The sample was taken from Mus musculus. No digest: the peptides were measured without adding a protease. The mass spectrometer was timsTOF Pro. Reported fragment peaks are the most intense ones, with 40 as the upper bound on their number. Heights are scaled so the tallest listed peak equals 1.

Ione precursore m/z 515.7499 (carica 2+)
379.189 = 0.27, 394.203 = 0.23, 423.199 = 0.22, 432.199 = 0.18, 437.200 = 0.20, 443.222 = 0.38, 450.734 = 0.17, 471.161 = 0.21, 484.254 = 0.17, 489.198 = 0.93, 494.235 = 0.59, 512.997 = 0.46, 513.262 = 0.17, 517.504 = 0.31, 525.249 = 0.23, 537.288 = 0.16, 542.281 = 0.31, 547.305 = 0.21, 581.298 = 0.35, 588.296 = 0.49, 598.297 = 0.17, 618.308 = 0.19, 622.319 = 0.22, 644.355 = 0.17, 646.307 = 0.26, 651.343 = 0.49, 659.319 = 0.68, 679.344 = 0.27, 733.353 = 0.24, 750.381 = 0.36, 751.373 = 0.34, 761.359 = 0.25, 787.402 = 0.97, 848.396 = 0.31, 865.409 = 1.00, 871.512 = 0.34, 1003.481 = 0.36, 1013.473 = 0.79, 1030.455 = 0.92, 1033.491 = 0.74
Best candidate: NEKAVHADF
P(correct): 0.99
Chemical formula: C45H67N13O15
Precursor mass error: -2.6 ppm
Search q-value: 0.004
Protein: COP9 signalosome complex subunit 9 (Cops9, Q3U898)
Residues whose order the peaks leave open: N1-E2, K3-A4
Fragment annotation: b8 (865.409), y7 (787.402), y4 (489.198), b4 (443.222), b7 (750.381), b5 (542.281), b6 (679.344), b7-17 (733.353), y7(2+) (394.203)